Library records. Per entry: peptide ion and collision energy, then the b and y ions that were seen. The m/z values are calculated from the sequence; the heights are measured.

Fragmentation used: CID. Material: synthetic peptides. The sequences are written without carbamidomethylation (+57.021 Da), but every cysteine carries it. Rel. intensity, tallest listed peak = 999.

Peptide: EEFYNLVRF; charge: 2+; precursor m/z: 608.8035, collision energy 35
259.092 → 80 "b2"
322.187 → 999 "y2"
406.161 → 60 "b3"
421.256 → 599 "y3"
479.761 → 150 "y7 2+"
526.264 → 500 "b8 2+"
534.340 → 360 "y4"
569.224 → 30 "b4"
648.383 → 490 "y5"
683.267 → 20 "b5"
796.351 → 50 "b6"
811.446 → 250 "y6"
895.420 → 90 "b7"
958.515 → 200 "y7"
1051.521 → 40 "b8"

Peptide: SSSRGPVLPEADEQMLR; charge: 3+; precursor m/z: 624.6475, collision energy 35
288.203 → 10 "y2"
392.719 → 50 "b8 2+"
419.243 → 30 "y3"
441.246 → 30 "b9 2+"
505.767 → 80 "b10 2+"
541.285 → 110 "b11 2+"
544.756 → 999 "y9 2+"
547.302 → 40 "y4"
572.279 → 20 "b6"
598.799 → 50 "b12 2+"
601.298 → 100 "y10 2+"
663.320 → 30 "b13 2+"
671.347 → 80 "b7"
676.345 → 30 "y5"
727.350 → 30 "b14 2+"
727.869 → 10 "y13 2+"
784.431 → 539 "b8"
791.372 → 80 "y6"
792.870 → 50 "b15 2+"
849.436 → 110 "y15 2+"
862.409 → 70 "y7"
991.451 → 20 "y8"
1010.527 → 10 "b10"
1088.504 → 110 "y9"

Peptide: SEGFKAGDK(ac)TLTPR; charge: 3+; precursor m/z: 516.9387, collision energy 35
175.119 → 10 "y1"
187.113 → 30 "y3 2+"
217.082 → 210 "b2"
243.655 → 20 "y4 2+"
272.172 → 60 "y2"
274.103 → 30 "b3"
275.137 → 10 "b5 2+"
294.179 → 20 "y5 2+"
373.219 → 210 "y3"
379.232 → 30 "y6 2+"
396.680 → 10 "b8 2+"
421.172 → 30 "b4"
436.745 → 20 "y7 2+"
465.256 → 30 "y8 2+"
481.733 → 120 "b9 2+"
486.303 → 230 "y4"
500.775 → 50 "y9 2+"
532.256 → 130 "b10 2+"
549.267 → 30 "b5"
564.822 → 90 "y10 2+"
587.351 → 150 "y5"
588.798 → 110 "b11 2+"
620.304 → 20 "b6"
638.356 → 70 "y11 2+"
639.322 → 60 "b12 2+"
666.867 → 999 "y12 2+"
677.325 → 10 "b7"
687.849 → 10 "b13 2+"
731.388 → 40 "y13 2+"
757.457 → 20 "y6"
792.352 → 20 "b8"
962.458 → 30 "b9"